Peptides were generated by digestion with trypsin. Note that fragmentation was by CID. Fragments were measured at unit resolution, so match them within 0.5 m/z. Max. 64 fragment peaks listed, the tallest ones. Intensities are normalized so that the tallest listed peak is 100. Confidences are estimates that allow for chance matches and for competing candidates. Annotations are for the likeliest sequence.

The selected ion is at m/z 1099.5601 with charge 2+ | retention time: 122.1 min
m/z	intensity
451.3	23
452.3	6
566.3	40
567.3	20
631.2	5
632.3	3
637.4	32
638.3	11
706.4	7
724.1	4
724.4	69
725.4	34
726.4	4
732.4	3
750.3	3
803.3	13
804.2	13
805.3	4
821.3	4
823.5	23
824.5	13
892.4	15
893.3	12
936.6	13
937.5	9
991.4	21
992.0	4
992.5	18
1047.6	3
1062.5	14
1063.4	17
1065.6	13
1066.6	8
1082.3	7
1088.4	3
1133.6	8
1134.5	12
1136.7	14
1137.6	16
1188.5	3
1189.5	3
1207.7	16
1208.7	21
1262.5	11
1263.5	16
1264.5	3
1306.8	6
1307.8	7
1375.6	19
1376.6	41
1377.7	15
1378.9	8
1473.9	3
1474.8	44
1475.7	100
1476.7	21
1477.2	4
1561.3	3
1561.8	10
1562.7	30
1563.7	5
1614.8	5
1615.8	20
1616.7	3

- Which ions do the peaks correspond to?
  451.3 y1 | 566.3 y2 | 637.4 y3 | 724.4 y4 | 823.5 y5 | 936.6 y6 | 1065.6 y7 | 1136.7 y8 | 1207.7 y9 | 1306.8 y10 | 750.3 b7 | 821.3 b8 | 892.4 b9 | 991.4 b10 | 1062.5 b11 | 1133.6 b12 | 1262.5 b13 | 1375.6 b14 | 1474.8 b15 | 1561.8 b16 | 706.4 y4-H2O | 1047.6 y7-H2O | 631.2 b6-H2O | 732.4 b7-H2O | 803.3 b8-H2O | 1614.8 b17-H2O | 452.3 y1 isotope | 567.3 y2 isotope | 638.3 y3 isotope | 725.4 y4 isotope | 824.5 y5 isotope | 937.5 y6 isotope | 1066.6 y7 isotope

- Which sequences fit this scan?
    (+42.01)-AM(+15.99)ESTATAAVAAELVSADK(+304.21) - secure

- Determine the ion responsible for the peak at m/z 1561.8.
  The peak at m/z 1561.8 is assigned to b16, which represents the first 16 residues (AMESTATAAVAAELVS), charge 1+.

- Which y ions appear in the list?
  y1, y2, y3, y4, y5, y6, y7, y8, y9 and y10.